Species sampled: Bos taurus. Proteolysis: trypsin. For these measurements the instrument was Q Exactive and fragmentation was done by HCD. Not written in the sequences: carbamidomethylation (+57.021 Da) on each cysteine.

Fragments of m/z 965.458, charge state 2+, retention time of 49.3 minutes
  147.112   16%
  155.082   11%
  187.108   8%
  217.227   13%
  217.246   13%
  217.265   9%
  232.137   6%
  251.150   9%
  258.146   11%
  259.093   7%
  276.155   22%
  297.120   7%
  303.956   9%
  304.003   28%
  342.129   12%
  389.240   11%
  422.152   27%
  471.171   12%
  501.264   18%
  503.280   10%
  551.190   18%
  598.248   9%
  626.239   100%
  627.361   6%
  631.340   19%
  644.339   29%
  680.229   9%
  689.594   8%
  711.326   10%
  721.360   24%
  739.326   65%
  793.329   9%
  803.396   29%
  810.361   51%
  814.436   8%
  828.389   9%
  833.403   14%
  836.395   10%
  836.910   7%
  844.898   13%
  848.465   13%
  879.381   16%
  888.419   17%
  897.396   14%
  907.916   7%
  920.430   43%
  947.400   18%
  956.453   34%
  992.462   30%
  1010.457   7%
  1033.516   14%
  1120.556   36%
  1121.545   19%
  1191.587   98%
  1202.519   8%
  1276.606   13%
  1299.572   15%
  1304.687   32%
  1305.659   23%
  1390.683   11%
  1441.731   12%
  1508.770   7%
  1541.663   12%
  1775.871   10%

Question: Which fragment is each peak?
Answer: y1+ +K (147.112); y2+ +E (276.155); y3+ +I (389.240); y4+ +N (503.280); y5+ +Q (631.340); y7+ +SD (833.403); y8+ +S (920.430); y9+ +I (1033.516); y10+ +S (1120.556); y11+ +A (1191.587); y12+ +I (1304.687); y13+ +H (1441.731); y13++ (721.360); b2+ +[+42.0106]-SE (259.093); b5+ +TEH (626.239); b6+ +I (739.326); b7+ +A (810.361); b8+ +S (897.396); b12+ (1299.572); b14+ +QN (1541.663); y2-H2O+ (258.146); b3-H2O+ (342.129); b4-H2O+ (471.171); b8-H2O+ (879.381); b9-H2O+ (992.462); a5+ (598.248); a6+ (711.326); precursor-H2O++ (956.453); int(HI) (251.150)

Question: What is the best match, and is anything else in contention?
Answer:
1. [+42.0106]-SETEHIASISSDQNIEK: near certain

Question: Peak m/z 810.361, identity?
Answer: The annotation at m/z 810.361 is b7+, which stands for the first 7 residues (SETEHIA), charge 1+.